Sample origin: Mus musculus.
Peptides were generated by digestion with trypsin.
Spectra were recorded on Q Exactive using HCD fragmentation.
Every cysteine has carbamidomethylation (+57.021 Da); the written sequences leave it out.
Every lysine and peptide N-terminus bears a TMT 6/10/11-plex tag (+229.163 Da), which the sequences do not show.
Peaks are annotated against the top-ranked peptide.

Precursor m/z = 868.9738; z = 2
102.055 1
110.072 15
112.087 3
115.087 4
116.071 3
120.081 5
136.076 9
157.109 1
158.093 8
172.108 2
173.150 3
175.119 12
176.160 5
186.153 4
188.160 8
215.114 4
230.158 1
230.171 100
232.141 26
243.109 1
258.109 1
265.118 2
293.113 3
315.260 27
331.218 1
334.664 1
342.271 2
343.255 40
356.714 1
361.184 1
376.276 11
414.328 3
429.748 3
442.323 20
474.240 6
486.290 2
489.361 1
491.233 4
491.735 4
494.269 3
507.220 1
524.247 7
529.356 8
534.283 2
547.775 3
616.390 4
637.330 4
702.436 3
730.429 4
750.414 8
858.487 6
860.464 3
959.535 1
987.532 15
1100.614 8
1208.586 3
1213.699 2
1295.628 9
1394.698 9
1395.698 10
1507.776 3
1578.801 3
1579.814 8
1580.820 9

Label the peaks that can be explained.
102.06: Imm-E, 112.09: Imm-R-NH3, 136.08: Imm-Y, 157.11: y1-H2O, 158.09: y1-NH3, 175.12: y1, 215.11: y2-NH3, 230.17: tag ion, 232.14: y2, 243.11: int NQ, 258.11: int QE, 265.12: int YE-CO, 293.11: int YE, 315.26: a1, 343.26: b1, 361.18: y3, 414.33: a2, 442.32: b2, 507.22: y4-NH3, 524.25: y4, 529.36: b3, 616.39: b4, 637.33: y5, 702.44: a5, 730.43: b5, 750.41: y6, 858.49: b6, 860.46: precursor-NH3(2+), 959.54: a7, 987.53: b7, 1100.61: b8, 1208.59: y10, 1213.70: b9, 1295.63: y11, 1394.70: y12, 1395.70: y12 isotope

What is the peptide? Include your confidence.
1) IVSSNQELIYEGR - firm

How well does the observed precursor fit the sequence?
Since the calculated m/z is 868.9727, the error works out to +1.3 ppm.

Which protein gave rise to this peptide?
Serine/threonine-protein kinase TBK1 (Tbk1, Q9WUN2), residues 345 to 357.

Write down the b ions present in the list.
b1, b2, b3, b4, b5, b6, b7, b8 and b9.

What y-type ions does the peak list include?
y1, y2, y3, y4, y5, y6, y10, y11 and y12.